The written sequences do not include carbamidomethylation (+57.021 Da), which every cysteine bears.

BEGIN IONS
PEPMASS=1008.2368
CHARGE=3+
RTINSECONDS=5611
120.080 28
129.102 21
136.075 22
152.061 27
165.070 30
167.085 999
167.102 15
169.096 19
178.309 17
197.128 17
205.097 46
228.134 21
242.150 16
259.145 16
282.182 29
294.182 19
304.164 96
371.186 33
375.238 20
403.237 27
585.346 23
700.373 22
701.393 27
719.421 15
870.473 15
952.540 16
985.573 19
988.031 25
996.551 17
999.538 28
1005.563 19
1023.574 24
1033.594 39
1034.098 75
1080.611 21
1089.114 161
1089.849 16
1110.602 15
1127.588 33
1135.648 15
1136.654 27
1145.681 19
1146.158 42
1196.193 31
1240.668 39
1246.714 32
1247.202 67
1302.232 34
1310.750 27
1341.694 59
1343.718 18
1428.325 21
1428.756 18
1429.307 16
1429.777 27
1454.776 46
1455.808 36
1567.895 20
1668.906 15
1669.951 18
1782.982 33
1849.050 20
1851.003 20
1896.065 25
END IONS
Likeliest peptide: FGVVQTTLPAILNTLLTLQEAVDKYFK
Confidence: 99%
Other possibilities: none close
Modifications: none
Molecular formula: C142H228N32O40
Mass error: +3.1 ppm
Explained intensity: 39%
Backbone bonds with an ion: 20 of 26
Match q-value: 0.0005
From protein: Nucleoporin NDC1 (NDC1, Q9BTX1)
Position in protein: 581-607
Neutral mass: 3021.689 Da
Order not fixed by the main ion series: F1-G2, P9-I11, A21-V22, K24-Y25, F26-K27
Fragment annotation: Imm-F (120.080), y1-H2O (129.102), Imm-Y (136.075), b2 (205.097), int LPA (282.182), y2 (294.182), b3 (304.164), b4 (403.237), y4 (585.346), y5 (700.373), y7 (870.473), b10-H2O (996.551), y8 (999.538), y19-NH3²⁺ (1080.611), y19²⁺ (1089.114), b11-NH3 (1110.602), y9 (1127.588), y20-H2O²⁺ (1136.654), y20²⁺ (1145.681), y21²⁺ (1196.193), y10 (1240.668), y22²⁺ (1246.714), y23-NH3²⁺ (1302.232), y23²⁺ (1310.750), y11 (1341.694), y26-H2O²⁺ (1429.307), b26-H2O²⁺ (1429.777), y12 (1454.776), b14 (1455.808), y13 (1567.895), y14 (1668.906), y15 (1782.982), y16 (1896.065)

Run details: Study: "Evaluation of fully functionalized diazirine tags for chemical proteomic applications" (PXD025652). Sampled organism(s): Homo sapiens. Cleaved with trypsin. The spectra come from Orbitrap Fusion Lumos, and fragmentation was by HCD.